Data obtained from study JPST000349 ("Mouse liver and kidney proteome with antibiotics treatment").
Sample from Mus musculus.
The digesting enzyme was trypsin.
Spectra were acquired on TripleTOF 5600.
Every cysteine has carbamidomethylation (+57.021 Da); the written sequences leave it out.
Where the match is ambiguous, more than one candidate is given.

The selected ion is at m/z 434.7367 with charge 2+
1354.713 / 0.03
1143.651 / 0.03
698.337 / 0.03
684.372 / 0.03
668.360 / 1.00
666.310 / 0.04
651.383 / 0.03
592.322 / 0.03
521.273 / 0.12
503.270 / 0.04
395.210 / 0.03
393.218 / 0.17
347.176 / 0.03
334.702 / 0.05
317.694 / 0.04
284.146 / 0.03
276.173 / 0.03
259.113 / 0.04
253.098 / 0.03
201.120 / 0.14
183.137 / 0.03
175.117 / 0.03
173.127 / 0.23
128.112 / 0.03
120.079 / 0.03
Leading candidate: TVFQFAR
Match confidence: 0.95
Other contenders: -
Mods: none | Mass error: -1.7 ppm | Matched intensity: 31% | Species: Mus musculus | Precursor neutral mass: 867.459 Da
Fragment ions: 175.117 is y1; 393.218 is y3; 521.273 is y4; 201.120 is b2; 173.127 is a2; 120.079 is Imm-F